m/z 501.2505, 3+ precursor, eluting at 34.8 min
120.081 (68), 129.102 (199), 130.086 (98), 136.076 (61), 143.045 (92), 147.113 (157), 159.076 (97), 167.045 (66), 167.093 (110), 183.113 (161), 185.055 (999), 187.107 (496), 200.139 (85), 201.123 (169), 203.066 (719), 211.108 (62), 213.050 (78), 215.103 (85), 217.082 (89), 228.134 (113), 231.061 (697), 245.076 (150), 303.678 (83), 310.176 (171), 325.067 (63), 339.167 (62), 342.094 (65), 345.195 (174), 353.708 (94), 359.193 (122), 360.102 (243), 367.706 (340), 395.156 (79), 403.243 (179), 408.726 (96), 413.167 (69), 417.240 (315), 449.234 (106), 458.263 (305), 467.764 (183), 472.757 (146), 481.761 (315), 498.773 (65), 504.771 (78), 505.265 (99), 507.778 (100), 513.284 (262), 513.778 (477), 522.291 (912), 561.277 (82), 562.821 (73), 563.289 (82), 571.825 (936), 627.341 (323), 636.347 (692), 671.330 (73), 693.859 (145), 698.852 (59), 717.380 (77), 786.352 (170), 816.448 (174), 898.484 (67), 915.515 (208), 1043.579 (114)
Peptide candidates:
1. DDEVQVVRGH[+57.0215]YK: 0.75
2. something else: 0.25
Neutral mass: 1500.730 Da
Labelled peaks:
120.081 68 unknown
129.102 199 y1-H2O
130.086 98 y1-NH3
136.076 61 immonium Y
143.045 92 unknown
147.113 157 y1
159.076 97 unknown
167.045 66 unknown
167.093 110 unknown
183.113 161 unknown
185.055 999 unknown
187.107 496 unknown
200.139 85 int. VQ-CO
201.123 169 unknown
203.066 719 a2
211.108 62 unknown
213.050 78 b2-H2O
215.103 85 unknown
217.082 89 int. DE-CO
228.134 113 int. VQ
231.061 697 b2
245.076 150 int. DE
303.678 83 unknown
310.176 171 y2
325.067 63 unknown
339.167 62 unknown
342.094 65 b3-H2O
345.195 174 unknown
353.708 94 unknown
359.193 122 y5(2+)
360.102 243 b3
367.706 340 unknown
395.156 79 unknown
403.243 179 unknown
408.726 96 y6(2+)
413.167 69 unknown
417.240 315 unknown
449.234 106 unknown
458.263 305 y7(2+)
467.764 183 unknown
472.757 146 unknown
481.761 315 unknown
498.773 65 unknown
504.771 78 unknown
505.265 99 unknown
507.778 100 unknown
513.284 262 unknown
513.778 477 y8-NH3(2+)
522.291 912 y8(2+)
561.277 82 y4
562.821 73 unknown
563.289 82 unknown
571.825 936 y9(2+)
627.341 323 y10-H2O(2+)
636.347 692 y10(2+)
671.330 73 unknown
693.859 145 y11(2+)
698.852 59 unknown
717.380 77 y5
786.352 170 unknown
816.448 174 y6
898.484 67 y7-NH3
915.515 208 y7
1043.579 114 y8

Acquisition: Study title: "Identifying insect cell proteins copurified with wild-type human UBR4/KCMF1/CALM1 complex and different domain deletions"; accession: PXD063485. Organism: Trichoplusia ni. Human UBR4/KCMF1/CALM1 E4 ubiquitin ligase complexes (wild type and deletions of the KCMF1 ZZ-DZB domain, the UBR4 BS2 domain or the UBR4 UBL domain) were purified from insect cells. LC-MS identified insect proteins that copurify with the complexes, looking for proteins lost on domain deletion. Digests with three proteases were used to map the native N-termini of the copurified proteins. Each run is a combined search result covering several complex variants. Experimental condition: strain: High Five cells; material: purified recombinant human UBR4/KCMF1/CALM1 complex with copurified insect proteins; extract: HisTrap affinity and size-exclusion purification. Peptides were produced with trypsin as the protease. Spectra were recorded on Orbitrap Exploris 480 using HCD fragmentation.